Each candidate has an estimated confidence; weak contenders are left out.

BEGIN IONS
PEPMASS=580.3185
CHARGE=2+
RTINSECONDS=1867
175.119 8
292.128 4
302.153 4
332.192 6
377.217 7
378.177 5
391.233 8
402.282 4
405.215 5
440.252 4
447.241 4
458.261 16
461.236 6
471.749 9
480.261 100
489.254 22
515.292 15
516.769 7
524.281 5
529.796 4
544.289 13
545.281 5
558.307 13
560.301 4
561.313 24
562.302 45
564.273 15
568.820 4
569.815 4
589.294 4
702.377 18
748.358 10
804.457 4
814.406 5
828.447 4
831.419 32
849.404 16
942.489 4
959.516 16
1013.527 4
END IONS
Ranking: {"TVKELQENAK": "99%"}
Mods: none; Matched intensity: 47%; Backbone bonds with an ion: 9 of 9; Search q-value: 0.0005; Precursor neutral mass: 1158.622 Da; Stretches of unproven order: none
Ions assigned:
* 332.19 = y3
* 461.24 = y4
* 589.29 = y5
* 702.38 = y6
* 831.42 = y7
* 959.52 = y8
* 480.26 = y8^2
* 529.80 = y9^2
* 458.26 = b4
* 828.45 = b7
* 942.49 = b8
* 471.75 = b8^2
* 1013.53 = b9
* 440.25 = b4-H2O

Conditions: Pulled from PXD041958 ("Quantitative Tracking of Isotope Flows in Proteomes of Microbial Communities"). Sample conditions: organism: acid mine drainage microbial community; material: biofilm; time: time point 0; setting: laboratory bioreactor, 40 °C, aerobic. Peptides were generated by digestion with trypsin. Instrument: LTQ Orbitrap Velos; fragmentation: CID.